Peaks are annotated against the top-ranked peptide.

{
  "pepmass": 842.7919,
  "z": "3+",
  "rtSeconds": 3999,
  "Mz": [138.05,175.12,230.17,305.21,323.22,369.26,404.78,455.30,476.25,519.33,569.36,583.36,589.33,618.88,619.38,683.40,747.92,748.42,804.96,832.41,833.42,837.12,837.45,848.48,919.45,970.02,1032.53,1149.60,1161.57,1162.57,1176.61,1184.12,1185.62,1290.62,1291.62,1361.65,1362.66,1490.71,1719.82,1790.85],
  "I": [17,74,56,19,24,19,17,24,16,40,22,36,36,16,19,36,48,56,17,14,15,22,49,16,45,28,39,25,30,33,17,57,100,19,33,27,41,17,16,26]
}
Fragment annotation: 175.12 = y1 +R; 476.25 = y4 +ATE; 589.33 = y5 +L; 832.41 = y7 +NE; 919.45 = y8 +S; 1032.53 = y9 +L; 1161.57 = y10 +Q[+0.9840]; 1290.62 = y11 +E; 1361.65 = y12 +A; 369.26 = b1(2+) +[+304.2071]-K[+304.2071]; 404.78 = b2(2+) +A; 455.30 = b3(2+) +T; 519.33 = b4(2+) +Q; 583.36 = b5(2+) +Q; 618.88 = b6(2+) +A; 683.40 = b7(2+) +E; 747.92 = b8(2+) +Q[+0.9840]; 837.12 = precursor-NH3(3+); 305.21 = tag ion; 619.38 = b6(2+) iso1; 748.42 = b8(2+) iso1; 833.42 = y7 iso1; 837.45 = precursor-NH3(3+) iso1; 1162.57 = y10 iso1; 1362.66 = y12 iso1
Peptide matches: {"[+304.2071]-K[+304.2071]ATQQAEQ[+0.9840]LSNELATER": "99%"}
Mods: a TMTpro tag on the N-terminus, a TMTpro tag on K1 and deamidation on Q8
Molecular formula: C94[13C]14H182N26[15N]4O38
Intensity explained: 63%
Bonds covered: 13 of 16
From protein: Myosin-11 (MYH11, P35749)
Observed mass: 2525.354 Da

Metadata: This one is from Homo sapiens. Proteolysis: trypsin. Instrument used: Orbitrap Exploris 480. Fragmentation used: HCD.